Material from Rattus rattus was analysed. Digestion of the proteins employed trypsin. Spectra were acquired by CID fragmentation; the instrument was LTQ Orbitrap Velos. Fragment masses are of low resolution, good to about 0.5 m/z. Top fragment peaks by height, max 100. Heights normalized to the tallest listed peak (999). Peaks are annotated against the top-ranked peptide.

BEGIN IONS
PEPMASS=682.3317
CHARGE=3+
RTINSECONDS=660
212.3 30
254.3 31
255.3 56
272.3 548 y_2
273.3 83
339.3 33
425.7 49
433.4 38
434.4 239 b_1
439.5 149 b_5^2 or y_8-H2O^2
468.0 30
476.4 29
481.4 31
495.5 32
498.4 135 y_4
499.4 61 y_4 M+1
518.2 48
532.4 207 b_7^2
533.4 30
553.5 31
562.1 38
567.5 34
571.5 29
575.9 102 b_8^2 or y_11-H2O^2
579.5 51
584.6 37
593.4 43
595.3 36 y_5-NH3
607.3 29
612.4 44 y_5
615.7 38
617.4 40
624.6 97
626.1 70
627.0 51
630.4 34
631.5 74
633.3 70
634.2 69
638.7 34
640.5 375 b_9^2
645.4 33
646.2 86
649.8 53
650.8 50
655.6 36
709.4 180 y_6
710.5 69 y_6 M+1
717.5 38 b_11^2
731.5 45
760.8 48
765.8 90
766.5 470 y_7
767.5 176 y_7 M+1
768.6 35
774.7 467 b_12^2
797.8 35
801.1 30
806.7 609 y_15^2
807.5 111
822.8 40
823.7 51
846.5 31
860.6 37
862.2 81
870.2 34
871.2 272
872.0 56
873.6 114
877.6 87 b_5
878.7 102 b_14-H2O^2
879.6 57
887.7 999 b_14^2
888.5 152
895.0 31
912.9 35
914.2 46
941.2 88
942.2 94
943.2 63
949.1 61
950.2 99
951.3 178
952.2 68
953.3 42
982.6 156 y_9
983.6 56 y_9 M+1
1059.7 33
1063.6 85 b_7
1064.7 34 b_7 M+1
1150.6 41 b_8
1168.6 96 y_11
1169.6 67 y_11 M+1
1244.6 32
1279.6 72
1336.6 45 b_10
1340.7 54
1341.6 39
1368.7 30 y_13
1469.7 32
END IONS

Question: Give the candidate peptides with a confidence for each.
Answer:
  (+304.21)-ESRAEGESEGPNPEPR, 99%

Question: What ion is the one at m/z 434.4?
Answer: Ion: b_1. m/z: 434.4. Corresponds to the first residue (E), charge 1+.

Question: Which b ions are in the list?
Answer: b1, b5, b7, b8, b9, b10, b11, b12 and b14.

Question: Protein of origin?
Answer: Serine and arginine rich splicing factor 4 (Srsf4, G3V798, Rattus norvegicus), residues 420 to 435.

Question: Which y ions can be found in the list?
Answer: y2, y4, y5, y6, y7, y9, y11, y13 and y15.